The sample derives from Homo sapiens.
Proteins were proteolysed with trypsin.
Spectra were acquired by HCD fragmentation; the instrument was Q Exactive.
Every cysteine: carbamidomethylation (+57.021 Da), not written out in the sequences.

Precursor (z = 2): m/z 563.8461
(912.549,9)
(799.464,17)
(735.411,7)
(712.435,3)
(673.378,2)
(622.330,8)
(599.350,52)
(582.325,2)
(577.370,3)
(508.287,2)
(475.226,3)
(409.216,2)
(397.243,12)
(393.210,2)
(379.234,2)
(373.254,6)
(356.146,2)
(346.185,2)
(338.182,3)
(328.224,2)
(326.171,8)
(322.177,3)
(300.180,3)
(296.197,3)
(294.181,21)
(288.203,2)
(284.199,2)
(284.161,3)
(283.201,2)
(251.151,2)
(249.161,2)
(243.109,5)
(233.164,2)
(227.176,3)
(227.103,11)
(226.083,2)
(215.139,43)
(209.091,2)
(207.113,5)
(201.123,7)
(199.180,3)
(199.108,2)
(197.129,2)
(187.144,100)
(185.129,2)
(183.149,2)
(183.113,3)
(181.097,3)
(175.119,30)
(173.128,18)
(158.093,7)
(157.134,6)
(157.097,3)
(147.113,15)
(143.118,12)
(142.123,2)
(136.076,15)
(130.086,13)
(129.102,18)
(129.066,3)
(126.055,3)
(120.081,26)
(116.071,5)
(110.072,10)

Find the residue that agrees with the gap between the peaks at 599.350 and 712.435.
Gap 113.085: leucine or isoleucine (L/I), residue mass 113.084.

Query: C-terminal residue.
R = arginine.

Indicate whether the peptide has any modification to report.
No modification to report.

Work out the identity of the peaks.
mz,ion
175.119,y(1) +R
373.254,y(3) +VV
599.350,y(5) +PE
300.180,y(5) 2+
712.435,y(6) +I
799.464,y(7) +S
912.549,y(8) +L
215.139,b(2) +TL
328.224,b(3) +L
158.093,y(1)-NH3
582.325,y(5)-NH3
197.129,b(2)-H2O
397.243,b(4)-H2O
187.144,a(2)
173.128,int. LS-CO
183.113,int. LS-H2O
199.108,int. PE-CO
199.180,int. LL-CO
201.123,int. LS
209.091,int. PE-H2O
227.103,int. PE
227.176,int. LL
326.171,int. PEV

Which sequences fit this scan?
1. TLLSIPEVVR 99%

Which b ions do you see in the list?
b2 and b3.

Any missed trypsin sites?
None present.